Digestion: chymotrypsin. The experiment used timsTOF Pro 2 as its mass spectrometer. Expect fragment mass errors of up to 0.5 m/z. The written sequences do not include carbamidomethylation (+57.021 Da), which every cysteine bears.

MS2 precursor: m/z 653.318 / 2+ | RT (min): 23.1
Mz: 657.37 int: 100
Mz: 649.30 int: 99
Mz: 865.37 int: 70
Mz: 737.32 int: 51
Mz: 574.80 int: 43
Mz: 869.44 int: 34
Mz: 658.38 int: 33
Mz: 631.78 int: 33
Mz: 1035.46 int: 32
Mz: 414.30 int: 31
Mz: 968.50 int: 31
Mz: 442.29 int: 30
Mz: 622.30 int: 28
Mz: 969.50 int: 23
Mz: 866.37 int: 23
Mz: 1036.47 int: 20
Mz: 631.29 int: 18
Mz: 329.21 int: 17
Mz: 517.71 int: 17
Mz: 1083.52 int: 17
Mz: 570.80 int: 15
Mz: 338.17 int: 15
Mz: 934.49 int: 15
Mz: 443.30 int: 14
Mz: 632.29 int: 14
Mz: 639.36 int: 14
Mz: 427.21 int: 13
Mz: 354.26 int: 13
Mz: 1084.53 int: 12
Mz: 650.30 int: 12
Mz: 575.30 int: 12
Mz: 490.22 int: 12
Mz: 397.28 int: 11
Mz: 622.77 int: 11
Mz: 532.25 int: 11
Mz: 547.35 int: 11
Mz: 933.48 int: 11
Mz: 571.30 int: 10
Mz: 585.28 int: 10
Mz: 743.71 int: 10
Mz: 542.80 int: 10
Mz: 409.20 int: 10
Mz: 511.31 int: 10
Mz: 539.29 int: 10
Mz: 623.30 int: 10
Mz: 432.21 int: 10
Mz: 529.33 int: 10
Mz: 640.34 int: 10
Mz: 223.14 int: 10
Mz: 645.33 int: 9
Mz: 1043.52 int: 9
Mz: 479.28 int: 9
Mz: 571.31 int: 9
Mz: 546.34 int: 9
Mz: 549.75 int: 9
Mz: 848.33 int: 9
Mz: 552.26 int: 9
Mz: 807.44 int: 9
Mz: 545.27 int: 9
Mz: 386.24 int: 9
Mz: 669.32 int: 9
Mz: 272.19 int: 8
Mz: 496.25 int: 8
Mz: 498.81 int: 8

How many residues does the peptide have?
Number of residues: 12.

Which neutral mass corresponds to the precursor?
A neutral mass of 1304.621 Da follows from (m/z − 1.00728) × 2.

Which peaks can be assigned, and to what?
223.14 [y2]; 338.17 [y3]; 354.26 [b3-NH3]; 414.30 [a4]; 442.29 [b4]; 511.31 [b5-H2O]; 529.33 [b5]; 552.26 [y5]; 631.29 [y6-H2O]; 639.36 [b6-H2O]; 649.30 [y6]; 650.30 [y6 M+1]; 657.37 [b6]; 658.38 [b6 M+1]; 869.44 [b8]; 968.50 [b9]; 969.50 [b9 M+1]; 1083.52 [b10]; 1084.53 [b10 M+1]

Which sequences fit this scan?
  KELASQPDVDGF (firm, 99%)

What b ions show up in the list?
b4, b5, b6, b8, b9 and b10.

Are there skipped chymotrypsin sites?
1 left uncut: after L3.